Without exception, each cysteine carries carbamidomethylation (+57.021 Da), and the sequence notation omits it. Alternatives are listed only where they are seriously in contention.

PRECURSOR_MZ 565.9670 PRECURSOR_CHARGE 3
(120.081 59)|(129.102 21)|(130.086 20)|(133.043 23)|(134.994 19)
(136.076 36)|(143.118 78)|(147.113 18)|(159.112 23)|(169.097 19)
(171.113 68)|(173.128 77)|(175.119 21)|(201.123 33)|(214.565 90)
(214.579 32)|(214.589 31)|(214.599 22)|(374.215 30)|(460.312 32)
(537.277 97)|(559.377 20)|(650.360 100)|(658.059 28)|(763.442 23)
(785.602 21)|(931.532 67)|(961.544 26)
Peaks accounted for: 175.119 (y1); 374.215 (y3); 537.277 (y4); 650.360 (y5); 763.442 (y6); 931.532 (y8); 201.123 (b2); 173.128 (a2); 169.097 (int PA); 133.043 (imm C(cam)); 136.076 (imm Y)
Rank 1: SLCYQLPALLYAQR
Match confidence: firm, 99%
Modifications: only the fixed ones
Molecular formula: C77H122N20O21S
Theoretical neutral mass: 1694.8814 Da
Precursor mass error: -1.3 ppm
Backbone bonds with an ion: 7 of 13
Order not shown by the fragments: S1-L2, C3-L6, P7-A8, A12-Q13

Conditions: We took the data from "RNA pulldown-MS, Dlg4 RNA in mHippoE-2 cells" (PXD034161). The sample originates from Mus musculus. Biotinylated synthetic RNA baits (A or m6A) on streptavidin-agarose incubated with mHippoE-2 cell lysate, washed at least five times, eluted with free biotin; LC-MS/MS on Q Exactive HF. Sample conditions: strain: mHippoE-2; material: hippocampal cell line lysate; extract: RNA pulldown, streptavidin-agarose, biotin elution. Protease used: trypsin. The peptides were measured on Q Exactive HF.